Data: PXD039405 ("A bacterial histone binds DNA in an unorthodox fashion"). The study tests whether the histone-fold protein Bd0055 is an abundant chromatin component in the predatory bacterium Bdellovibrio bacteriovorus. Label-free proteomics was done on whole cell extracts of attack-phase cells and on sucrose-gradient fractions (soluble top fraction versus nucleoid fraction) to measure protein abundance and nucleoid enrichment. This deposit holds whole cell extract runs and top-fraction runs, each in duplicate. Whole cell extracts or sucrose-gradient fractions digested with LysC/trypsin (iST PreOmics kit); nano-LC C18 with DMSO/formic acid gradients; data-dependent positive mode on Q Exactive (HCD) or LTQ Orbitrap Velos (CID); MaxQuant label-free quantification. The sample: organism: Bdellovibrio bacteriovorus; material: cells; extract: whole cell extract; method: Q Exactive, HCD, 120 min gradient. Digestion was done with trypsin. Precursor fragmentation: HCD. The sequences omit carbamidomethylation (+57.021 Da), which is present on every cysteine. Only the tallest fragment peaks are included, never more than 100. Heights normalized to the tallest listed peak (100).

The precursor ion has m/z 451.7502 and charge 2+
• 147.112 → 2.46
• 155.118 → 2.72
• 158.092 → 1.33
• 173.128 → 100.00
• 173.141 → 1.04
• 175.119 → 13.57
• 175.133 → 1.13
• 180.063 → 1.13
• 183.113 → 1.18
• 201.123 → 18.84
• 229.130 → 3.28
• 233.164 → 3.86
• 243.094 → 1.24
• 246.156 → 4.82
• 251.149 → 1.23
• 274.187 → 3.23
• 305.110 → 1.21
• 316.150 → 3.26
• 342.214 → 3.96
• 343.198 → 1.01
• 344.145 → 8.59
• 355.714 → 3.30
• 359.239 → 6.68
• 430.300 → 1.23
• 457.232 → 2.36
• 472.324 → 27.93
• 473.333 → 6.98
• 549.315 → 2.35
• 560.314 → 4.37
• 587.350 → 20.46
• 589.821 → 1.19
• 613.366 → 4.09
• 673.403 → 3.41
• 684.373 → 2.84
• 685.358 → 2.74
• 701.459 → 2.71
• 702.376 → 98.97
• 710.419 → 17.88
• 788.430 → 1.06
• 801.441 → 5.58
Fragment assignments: 158.092 y1-NH3, 173.128 a2, 175.119 y1, 183.113 b2-H2O, 201.123 b2, 229.130 y2-NH3, 246.156 y2, 316.150 b3, 342.214 y3-NH3, 344.145 int. DDL, 359.239 y3, 457.232 int. DDLL, 472.324 y4, 587.350 y5, 684.373 y6-H2O, 702.376 y6, 801.441 y7
Rank 1: TVDDLLAR
Estimated confidence: 99%
Molecular formula: C38H67N11O14
Precursor error: -1.2 ppm
Bonds covered: 7 of 7
Measured neutral mass: 901.486 Da
Order not shown by the fragments: none